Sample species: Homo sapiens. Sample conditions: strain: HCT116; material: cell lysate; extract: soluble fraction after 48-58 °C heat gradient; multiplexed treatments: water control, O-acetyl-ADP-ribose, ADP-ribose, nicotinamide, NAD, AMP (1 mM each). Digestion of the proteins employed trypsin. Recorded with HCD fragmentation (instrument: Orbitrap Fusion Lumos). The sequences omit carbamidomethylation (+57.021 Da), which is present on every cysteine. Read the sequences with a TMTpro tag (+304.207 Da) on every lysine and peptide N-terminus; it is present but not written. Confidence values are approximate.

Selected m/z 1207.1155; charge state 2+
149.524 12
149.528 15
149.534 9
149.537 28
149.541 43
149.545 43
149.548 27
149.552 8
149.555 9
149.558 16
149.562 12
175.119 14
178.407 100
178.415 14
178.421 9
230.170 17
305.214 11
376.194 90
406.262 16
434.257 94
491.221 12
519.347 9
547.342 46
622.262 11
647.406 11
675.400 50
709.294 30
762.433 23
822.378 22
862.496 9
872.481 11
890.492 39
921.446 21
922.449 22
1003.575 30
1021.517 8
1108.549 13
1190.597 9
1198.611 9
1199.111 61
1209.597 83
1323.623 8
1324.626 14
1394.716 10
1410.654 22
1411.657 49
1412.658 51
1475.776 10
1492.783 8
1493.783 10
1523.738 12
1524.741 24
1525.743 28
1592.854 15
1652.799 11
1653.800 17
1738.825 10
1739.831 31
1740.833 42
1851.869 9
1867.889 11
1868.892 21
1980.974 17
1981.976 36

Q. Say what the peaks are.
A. 175.119 y1 +R, 376.194 y3 +NS, 491.221 y4 +D, 622.262 y5 +M, 709.294 y6 +S, 822.378 y7 +L, 921.446 y8 +V, 1323.623 y12, 1410.654 y13 +S, 1523.738 y14 +I, 1738.825 y16 +SQ, 434.257 b1 +E, 547.342 b2 +L, 675.400 b3 +Q, 762.433 b4 +S, 890.492 b5 +Q, 1003.575 b6 +I, 1492.783 b11, 872.481 b5-H2O, 406.262 a1, 519.347 a2, 647.406 a3, 862.496 a5, 1198.611 p-NH3²⁺, 305.214 cleaved tag, 922.449 y8 13C, 1493.783 b11 13C

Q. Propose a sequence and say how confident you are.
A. {"ELQSQISDTSVVLSMDNSR": "99%"}

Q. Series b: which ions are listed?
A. b1, b2, b3, b4, b5, b6 and b11.